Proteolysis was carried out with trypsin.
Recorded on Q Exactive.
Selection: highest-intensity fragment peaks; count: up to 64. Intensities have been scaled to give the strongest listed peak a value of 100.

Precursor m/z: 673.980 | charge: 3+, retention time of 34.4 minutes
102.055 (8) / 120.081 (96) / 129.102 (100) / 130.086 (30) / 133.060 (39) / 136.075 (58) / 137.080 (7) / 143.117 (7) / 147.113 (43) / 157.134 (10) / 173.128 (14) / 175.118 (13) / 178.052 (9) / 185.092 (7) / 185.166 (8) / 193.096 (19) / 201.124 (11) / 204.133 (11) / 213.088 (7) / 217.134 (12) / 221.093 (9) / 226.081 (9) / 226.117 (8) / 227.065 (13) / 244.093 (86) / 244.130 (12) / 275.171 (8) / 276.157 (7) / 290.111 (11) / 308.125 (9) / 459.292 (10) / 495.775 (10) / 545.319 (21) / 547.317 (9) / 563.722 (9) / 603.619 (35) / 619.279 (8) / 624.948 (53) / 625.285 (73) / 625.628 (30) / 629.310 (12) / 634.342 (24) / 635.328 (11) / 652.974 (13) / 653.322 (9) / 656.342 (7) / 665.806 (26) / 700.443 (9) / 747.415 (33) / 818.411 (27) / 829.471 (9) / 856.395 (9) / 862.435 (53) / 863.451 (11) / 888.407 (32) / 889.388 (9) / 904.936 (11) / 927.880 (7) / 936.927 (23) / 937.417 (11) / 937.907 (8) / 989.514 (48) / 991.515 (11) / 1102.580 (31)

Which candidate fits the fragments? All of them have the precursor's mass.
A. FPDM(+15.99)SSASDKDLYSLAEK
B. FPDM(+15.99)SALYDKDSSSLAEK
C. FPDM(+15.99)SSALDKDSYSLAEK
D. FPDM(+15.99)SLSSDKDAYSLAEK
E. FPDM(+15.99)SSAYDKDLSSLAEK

Choice E (FPDM(+15.99)SSAYDKDLSSLAEK). Ion matches (b and y): 6 for A, 7 for B, 6 for C, 6 for D and 10 for E.

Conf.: 0.99
Peak labels: y1 (147.113), y2 (276.157), y5 (547.317), y6 (634.342), y7 (747.415), y8 (862.435), y9²⁺ (495.775), y16²⁺ (888.407), y17²⁺ (936.927), b17²⁺ (937.417), y1-H2O (129.102), y1-NH3 (130.086), y17-CH4SO²⁺ (904.936), a2 (217.134), E immonium (102.055), F immonium (120.081), Y immonium (136.075), Y immonium 13C (137.080)